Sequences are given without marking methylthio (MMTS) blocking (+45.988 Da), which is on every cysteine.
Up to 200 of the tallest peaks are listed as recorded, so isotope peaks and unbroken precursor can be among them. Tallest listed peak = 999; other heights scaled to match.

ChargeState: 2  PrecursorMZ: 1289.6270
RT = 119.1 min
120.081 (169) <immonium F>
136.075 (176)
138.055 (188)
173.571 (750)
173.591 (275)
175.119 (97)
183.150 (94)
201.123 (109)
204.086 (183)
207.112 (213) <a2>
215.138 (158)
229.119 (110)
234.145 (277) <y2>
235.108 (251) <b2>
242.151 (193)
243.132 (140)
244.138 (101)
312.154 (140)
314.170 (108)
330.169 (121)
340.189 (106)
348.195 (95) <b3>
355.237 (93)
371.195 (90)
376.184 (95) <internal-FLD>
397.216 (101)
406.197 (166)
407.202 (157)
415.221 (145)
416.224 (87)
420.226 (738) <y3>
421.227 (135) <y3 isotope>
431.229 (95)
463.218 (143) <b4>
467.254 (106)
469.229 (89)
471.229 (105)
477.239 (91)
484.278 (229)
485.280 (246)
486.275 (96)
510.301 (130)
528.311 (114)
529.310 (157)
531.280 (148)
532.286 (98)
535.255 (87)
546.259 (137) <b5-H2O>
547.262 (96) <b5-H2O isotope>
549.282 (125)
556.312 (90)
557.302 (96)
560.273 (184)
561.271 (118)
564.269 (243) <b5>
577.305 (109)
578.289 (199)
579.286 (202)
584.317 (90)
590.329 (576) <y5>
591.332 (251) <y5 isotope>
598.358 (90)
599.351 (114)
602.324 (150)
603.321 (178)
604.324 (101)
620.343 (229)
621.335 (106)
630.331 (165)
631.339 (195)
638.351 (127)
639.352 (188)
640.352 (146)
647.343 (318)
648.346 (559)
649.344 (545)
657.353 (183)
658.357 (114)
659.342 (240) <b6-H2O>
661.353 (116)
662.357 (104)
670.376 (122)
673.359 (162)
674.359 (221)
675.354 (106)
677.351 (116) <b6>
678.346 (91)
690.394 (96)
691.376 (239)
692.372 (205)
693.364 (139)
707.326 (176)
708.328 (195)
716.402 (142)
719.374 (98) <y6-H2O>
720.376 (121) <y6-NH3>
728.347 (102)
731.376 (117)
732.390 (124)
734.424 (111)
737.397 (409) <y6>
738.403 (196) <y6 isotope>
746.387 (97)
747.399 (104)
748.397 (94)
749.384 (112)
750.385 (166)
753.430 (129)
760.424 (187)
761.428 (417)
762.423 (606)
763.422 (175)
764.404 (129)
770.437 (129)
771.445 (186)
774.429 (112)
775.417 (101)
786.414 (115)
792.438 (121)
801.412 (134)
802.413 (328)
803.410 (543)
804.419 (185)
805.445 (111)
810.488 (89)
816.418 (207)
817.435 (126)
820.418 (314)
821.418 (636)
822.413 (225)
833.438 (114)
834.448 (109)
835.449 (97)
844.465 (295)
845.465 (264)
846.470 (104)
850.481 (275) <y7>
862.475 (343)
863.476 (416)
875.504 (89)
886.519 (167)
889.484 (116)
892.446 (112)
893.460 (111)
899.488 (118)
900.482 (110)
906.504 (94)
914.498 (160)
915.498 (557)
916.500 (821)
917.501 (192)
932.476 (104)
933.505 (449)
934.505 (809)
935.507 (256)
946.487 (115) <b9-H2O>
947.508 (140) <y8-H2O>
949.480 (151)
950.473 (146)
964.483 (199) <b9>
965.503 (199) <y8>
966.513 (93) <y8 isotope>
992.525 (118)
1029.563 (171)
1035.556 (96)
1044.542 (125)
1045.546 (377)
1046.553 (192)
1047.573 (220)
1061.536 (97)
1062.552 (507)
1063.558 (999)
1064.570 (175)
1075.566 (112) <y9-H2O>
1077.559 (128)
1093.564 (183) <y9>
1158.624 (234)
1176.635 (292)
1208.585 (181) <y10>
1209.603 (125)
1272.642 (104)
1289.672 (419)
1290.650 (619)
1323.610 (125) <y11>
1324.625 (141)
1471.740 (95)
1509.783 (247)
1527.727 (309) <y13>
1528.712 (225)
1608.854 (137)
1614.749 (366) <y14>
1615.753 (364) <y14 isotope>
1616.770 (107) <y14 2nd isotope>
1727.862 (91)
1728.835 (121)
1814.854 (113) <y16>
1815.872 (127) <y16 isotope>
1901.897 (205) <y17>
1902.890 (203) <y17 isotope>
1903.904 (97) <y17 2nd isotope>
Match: SFLDTLSSLSGFDDQDLFGIWSK (confident)
Elemental formula: C118H172N26O39
Calculated mass: 2577.2275 Da
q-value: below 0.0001
From protein: Prostatic acid phosphatase (Acp3, Q8CE08)
Measured neutral mass: 2577.239 Da

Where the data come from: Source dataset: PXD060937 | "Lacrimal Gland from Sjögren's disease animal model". Derived from Mus musculus. Protease: trypsin. MS instrument: Orbitrap Fusion ETD | fragmentation: HCD.